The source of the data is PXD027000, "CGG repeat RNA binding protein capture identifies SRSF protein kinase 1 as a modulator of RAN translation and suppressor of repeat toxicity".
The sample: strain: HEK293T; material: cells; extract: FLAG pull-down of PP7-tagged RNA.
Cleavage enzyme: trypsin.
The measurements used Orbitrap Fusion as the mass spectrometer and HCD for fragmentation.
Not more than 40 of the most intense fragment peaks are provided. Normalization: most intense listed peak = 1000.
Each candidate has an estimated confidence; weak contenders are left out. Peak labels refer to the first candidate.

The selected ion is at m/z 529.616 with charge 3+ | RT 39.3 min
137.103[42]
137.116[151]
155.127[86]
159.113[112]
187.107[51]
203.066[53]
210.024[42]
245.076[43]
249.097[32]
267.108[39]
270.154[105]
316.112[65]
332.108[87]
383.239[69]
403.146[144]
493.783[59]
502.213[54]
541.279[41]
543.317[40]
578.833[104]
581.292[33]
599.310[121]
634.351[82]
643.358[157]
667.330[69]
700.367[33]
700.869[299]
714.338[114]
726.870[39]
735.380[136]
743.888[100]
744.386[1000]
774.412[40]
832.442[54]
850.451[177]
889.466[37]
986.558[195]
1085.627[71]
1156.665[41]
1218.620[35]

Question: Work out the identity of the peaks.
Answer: 744.386 -> y13++, 700.869 -> y12++, 986.558 -> y8, 850.451 -> y7, 643.358 -> y11++, 137.116 -> y1-H2O, 403.146 -> internal-SDEA, 735.380 -> y13-H2O++, 599.310 -> y5, 714.338 -> y6, 159.113 -> a2, 270.154 -> y2, 578.833 -> y10++, 332.108 -> internal-SDE, 155.127 -> y1, 634.351 -> y11-H2O++, 1085.627 -> y9, 383.239 -> y3, 316.112 -> internal-DEA, 493.783 -> y8++, 832.442 -> y7-H2O, 502.213 -> b5, 203.066 -> internal-SD, 187.107 -> b2, 245.076 -> internal-DE, 1156.665 -> y10, 543.317 -> y9++

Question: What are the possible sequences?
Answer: VSDEAVK[+8.0142]K[+8.0142]DSELDK[+8.0142] (almost certain)